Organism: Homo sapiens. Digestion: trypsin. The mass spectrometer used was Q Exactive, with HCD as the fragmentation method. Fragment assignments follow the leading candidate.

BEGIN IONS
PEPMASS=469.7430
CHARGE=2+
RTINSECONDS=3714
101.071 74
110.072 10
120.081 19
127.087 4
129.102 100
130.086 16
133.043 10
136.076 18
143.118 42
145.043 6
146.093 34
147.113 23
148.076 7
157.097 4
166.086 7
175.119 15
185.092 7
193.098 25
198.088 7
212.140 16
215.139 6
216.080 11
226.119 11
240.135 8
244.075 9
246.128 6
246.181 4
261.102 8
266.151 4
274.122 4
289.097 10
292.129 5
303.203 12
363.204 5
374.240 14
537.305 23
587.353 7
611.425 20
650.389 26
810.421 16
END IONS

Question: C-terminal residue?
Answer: Lysine, i.e. K.

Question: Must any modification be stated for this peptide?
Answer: Yes, report carbamidomethylation on the N-terminus and carbamidomethylation on C2.

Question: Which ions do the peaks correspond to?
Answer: y1 (147.113), y2 (246.181), y3 (303.203), y4 (374.240), y5 (537.305), y6 (650.389), y7 (810.421), b2 (289.097), y1-H2O (129.102), y1-NH3 (130.086), a1 (101.071), a2 (261.102), int. YAG (292.129), immonium C(cam) (133.043), immonium Y (136.076)

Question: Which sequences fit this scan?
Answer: (cam)-AC(cam)LYAGVK [highly likely, 90%]

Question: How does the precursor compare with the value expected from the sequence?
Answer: Calc. m/z 469.7418, error +2.5 ppm.

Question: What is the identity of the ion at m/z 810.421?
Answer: m/z 810.421, ion y7, the last 7 residues (CLYAGVK), charge 1+.